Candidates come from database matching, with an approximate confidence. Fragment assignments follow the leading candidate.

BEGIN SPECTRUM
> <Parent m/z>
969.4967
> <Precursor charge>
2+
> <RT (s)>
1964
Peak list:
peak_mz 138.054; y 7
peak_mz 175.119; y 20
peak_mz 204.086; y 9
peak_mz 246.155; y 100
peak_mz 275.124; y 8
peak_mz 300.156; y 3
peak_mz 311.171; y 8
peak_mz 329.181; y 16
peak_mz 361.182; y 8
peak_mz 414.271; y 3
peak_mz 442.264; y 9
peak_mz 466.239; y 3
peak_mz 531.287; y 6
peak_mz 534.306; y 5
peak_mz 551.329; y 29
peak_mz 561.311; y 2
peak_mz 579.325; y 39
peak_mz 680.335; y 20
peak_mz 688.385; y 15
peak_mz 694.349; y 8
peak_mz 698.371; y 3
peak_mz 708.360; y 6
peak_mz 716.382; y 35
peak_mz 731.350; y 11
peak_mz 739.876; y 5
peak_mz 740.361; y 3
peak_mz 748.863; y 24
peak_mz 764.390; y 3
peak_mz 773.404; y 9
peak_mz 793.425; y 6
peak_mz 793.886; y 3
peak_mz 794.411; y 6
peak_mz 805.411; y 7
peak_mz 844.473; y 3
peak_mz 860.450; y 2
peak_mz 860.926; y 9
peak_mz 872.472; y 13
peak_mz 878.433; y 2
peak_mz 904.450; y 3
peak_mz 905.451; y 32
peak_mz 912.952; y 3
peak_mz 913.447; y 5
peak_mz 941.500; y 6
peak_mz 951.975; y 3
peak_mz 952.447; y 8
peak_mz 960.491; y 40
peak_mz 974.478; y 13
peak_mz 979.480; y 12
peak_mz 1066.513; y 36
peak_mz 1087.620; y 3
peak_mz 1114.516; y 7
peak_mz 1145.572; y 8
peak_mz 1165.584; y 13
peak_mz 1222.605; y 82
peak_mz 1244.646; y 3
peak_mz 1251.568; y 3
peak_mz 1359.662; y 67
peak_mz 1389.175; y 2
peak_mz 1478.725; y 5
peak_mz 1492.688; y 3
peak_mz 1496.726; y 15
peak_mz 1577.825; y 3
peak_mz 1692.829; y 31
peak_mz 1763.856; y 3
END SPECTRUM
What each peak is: y1 = 175.119, y2 = 246.155, y3 = 361.182, y5 = 531.287, y6 = 694.349, y7 = 793.425, y9 = 979.480, y10 = 1066.513, y11 = 1165.584, y12 = 1222.605, y13 = 1359.662, y13++ = 680.335, y14 = 1496.726, y14++ = 748.863, y15++ = 805.411, y17++ = 912.952, b3 = 329.181, b4 = 442.264, b5 = 579.325, b6 = 716.382, b7 = 773.404, b8 = 872.472, b11 = 1145.572, b12 = 1244.646, b14 = 1478.725, b14++ = 739.876, b16 = 1692.829, b17 = 1763.856, y8-H2O = 904.450, y16-NH3++ = 860.926, b3-H2O = 311.171, b5-H2O = 561.311, b6-H2O = 698.371, b9-H2O = 941.500, b14-NH3++ = 731.350, a4 = 414.271, a5 = 551.329, a6 = 688.385, a8 = 844.473, parent-H2O++ = 960.491, int HH = 275.124, int SQLH = 466.239, y17++ M+1 = 913.447
Proposed peptides: {"LSQLHHGVSGEVYAVDAR": 0.99}
Theoretical neutral mass: 1936.9755 Da
Bond coverage: 15 of 17
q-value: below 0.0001

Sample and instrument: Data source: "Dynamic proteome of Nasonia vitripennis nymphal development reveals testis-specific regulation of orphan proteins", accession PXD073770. Sample organism: Nasonia vitripennis. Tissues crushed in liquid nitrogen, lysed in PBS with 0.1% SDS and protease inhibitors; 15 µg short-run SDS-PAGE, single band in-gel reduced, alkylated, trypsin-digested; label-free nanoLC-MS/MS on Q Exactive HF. Digested with trypsin. MS/MS acquired on Q Exactive HF.